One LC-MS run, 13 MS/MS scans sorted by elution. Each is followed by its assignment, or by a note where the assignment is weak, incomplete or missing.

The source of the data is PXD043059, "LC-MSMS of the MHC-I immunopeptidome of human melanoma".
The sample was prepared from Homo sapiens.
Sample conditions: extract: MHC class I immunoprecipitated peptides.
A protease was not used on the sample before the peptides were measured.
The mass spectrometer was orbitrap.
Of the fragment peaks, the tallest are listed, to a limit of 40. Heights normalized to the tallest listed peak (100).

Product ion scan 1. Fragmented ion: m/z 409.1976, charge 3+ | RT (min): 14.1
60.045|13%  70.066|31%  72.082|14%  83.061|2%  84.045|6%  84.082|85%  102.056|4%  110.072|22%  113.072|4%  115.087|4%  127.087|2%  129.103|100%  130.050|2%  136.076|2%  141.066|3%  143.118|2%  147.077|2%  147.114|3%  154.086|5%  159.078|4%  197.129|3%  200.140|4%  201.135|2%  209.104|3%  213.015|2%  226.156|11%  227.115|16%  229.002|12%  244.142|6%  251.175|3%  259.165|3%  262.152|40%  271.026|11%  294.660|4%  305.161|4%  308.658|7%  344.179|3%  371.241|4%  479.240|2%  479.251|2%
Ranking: no peptide assigned

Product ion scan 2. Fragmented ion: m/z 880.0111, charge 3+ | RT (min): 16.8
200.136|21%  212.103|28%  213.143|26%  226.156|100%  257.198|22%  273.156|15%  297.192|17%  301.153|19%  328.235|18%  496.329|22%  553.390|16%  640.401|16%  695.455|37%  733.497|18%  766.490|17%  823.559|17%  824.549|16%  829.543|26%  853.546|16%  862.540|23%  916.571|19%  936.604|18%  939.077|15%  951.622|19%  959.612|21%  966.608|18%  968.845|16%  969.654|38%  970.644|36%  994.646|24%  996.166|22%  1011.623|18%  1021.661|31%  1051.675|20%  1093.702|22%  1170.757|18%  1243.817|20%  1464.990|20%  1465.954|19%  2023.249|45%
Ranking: none found

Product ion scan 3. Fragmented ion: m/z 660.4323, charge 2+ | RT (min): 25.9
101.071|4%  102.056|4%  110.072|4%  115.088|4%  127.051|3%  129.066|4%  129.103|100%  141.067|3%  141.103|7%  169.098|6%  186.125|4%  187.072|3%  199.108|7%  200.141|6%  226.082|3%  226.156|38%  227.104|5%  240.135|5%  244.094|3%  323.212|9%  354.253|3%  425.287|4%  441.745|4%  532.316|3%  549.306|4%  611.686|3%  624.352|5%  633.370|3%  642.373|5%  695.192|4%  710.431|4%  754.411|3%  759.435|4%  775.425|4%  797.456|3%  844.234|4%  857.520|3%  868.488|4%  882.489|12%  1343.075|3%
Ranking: no reliable match

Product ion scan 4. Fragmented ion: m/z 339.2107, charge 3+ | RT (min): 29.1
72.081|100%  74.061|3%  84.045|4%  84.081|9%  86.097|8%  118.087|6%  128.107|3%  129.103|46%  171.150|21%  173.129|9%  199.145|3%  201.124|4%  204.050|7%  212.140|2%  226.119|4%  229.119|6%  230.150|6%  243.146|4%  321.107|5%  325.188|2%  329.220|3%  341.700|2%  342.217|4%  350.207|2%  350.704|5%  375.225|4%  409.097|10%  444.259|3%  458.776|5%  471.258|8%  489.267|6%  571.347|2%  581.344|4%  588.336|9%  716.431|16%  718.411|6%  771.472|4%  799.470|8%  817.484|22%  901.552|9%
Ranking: {"KLVSNKEVV": "80%"}
Peak labels: {"immonium V": 72.081, "immonium E-H2O": 84.045, "immonium K-NH3": 84.081, "immonium L/I": 86.097, "y1": 118.087, "y2-H2O": 199.145, "y8^2": 444.259, "internal NKEV": 471.258, "y5": 588.336, "a7": 771.472, "b7": 799.470}

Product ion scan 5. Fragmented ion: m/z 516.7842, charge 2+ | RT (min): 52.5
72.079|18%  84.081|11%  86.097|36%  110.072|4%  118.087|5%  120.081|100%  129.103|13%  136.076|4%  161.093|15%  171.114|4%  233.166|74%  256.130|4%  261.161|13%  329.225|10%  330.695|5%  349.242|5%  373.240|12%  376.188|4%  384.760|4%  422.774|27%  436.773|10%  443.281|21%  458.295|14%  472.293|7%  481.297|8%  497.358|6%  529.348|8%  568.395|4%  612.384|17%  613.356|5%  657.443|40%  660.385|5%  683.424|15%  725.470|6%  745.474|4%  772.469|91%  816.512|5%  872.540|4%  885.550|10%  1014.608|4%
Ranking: {"KLEELTSNV": "30%"}
Peak labels: {"immonium V": 72.079, "immonium K-NH3": 84.081, "immonium L/I": 86.097, "y1": 118.087, "b5": 613.356}

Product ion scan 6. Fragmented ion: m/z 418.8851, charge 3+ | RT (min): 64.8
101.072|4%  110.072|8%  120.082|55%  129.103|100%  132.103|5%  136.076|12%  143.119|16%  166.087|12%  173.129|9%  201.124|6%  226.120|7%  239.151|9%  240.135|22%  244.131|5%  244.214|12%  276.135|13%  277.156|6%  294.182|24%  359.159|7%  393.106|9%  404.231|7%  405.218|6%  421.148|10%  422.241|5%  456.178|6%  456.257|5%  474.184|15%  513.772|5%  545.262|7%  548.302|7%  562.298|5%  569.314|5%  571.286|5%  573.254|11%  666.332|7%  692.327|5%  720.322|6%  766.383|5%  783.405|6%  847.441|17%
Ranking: {"IDDKDVFQKF": "99%"}
Peak labels: {"immonium Q": 101.072, "immonium F": 120.082, "y1": 166.087, "a2": 201.124, "y2-NH3": 277.156, "y2": 294.182, "internal DDK": 359.159, "y3-H2O": 404.231, "y3-NH3": 405.218, "y3": 422.241, "y7^2": 456.257, "internal DDKD": 474.184, "y8^2": 513.772, "y4": 569.314, "y9^2": 571.286, "y6-NH3": 766.383, "y6": 783.405}

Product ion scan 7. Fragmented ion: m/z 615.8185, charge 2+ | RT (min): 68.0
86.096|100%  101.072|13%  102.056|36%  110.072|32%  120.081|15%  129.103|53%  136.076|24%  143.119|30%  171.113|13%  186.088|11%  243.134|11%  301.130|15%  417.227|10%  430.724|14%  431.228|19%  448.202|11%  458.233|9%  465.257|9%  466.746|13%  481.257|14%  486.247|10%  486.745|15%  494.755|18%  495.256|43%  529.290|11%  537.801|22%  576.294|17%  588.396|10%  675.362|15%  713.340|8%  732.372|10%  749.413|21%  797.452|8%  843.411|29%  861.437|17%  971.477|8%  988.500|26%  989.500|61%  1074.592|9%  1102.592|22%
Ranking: no peptide assigned

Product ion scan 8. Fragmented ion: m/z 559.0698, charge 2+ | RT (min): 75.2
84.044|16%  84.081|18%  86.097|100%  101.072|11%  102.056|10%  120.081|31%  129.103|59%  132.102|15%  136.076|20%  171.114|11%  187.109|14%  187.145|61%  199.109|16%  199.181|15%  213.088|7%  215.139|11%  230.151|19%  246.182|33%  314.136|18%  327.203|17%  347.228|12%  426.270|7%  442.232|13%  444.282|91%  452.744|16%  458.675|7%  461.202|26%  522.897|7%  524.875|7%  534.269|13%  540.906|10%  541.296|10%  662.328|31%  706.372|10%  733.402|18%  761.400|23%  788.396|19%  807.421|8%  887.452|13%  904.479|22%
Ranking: no confident match

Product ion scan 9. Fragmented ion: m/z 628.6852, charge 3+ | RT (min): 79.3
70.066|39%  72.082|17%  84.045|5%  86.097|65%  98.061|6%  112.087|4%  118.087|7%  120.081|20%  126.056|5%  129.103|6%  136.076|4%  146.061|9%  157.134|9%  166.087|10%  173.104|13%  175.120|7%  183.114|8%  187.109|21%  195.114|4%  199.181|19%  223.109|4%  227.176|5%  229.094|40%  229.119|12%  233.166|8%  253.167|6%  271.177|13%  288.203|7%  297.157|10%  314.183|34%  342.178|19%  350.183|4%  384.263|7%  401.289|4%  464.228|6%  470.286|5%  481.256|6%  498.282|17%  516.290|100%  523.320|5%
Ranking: unknown

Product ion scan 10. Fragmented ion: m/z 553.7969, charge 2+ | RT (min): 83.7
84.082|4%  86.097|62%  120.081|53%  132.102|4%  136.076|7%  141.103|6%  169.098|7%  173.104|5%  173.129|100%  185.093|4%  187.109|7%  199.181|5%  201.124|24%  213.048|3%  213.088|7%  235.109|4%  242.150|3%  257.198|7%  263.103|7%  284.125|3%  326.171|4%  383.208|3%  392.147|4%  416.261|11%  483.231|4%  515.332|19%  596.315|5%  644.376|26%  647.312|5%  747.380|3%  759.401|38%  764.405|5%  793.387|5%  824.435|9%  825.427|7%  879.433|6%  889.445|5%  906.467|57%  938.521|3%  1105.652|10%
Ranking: {"SLFDEVRQI": "99%"}
Peak labels: {"immonium L/I": 86.097, "immonium F": 120.081, "y1": 132.102, "a2": 173.129, "b2": 201.124, "internal FD-CO": 235.109, "y2-H2O": 242.150, "internal FD": 263.103, "internal FDE": 392.147, "y3": 416.261, "y4": 515.332, "y5": 644.376, "y6": 759.401, "y7-NH3": 889.445, "y7": 906.467}

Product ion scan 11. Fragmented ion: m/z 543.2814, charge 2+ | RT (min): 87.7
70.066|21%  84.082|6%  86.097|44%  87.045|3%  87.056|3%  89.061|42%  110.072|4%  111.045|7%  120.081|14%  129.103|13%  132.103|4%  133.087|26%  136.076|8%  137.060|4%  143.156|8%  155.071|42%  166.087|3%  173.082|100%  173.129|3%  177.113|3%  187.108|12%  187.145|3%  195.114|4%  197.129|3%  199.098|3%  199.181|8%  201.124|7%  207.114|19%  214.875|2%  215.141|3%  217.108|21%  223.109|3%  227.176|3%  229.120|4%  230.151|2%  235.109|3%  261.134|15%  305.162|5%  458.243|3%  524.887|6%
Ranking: no peptide assigned

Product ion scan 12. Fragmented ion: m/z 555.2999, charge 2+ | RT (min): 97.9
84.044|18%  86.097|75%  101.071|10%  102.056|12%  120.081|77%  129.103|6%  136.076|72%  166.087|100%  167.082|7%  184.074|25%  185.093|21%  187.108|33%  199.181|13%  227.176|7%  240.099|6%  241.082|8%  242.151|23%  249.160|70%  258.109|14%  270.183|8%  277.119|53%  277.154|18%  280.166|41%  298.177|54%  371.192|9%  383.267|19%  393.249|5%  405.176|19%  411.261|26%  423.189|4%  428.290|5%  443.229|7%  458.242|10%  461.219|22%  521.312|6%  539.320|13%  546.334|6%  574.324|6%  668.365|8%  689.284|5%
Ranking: {"LYPSIIQEF": "75%"}
Peak labels: {"immonium E-H2O": 84.044, "immonium L/I": 86.097, "immonium Q": 101.071, "immonium E": 102.056, "immonium F": 120.081, "immonium Y": 136.076, "y1": 166.087, "internal PS-H2O": 167.082, "internal PS": 185.093, "internal II-CO": 199.181, "internal II": 227.176, "internal QE-H2O": 240.099, "internal IQ": 242.151, "a2": 249.160, "internal QE": 258.109, "y2-H2O": 277.119, "b2": 277.154, "internal PSI-H2O": 280.166, "internal PSI": 298.177, "internal IQE": 371.192, "y3-H2O": 405.176, "internal PSII": 411.261, "y3": 423.189, "b4-H2O": 443.229, "internal PSIIQ": 539.320, "b5": 574.324, "internal PSIIQE": 668.365}

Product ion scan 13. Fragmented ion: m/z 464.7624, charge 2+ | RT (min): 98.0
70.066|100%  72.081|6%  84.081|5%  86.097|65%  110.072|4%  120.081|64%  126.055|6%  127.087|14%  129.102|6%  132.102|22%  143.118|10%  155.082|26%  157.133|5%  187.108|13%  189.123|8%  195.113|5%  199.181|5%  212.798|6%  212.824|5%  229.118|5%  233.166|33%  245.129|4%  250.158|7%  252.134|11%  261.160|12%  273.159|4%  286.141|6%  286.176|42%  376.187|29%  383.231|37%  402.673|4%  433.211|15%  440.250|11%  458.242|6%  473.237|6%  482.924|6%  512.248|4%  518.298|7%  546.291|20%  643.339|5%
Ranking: {"FLDLGPPGI": "98%"}
Peak labels: {"immonium P": 70.066, "immonium L/I": 86.097, "immonium F": 120.081, "internal GP-CO": 127.087, "y1": 132.102, "internal GP": 155.082, "y2": 189.123, "internal PP": 195.113, "internal LD": 229.118, "a2": 233.166, "internal GPP": 252.134, "b2": 261.160, "internal DLG": 286.141, "y3": 286.176, "b3": 376.187, "y4": 383.231, "y5": 440.250, "a5": 518.298, "b5": 546.291, "b6": 643.339}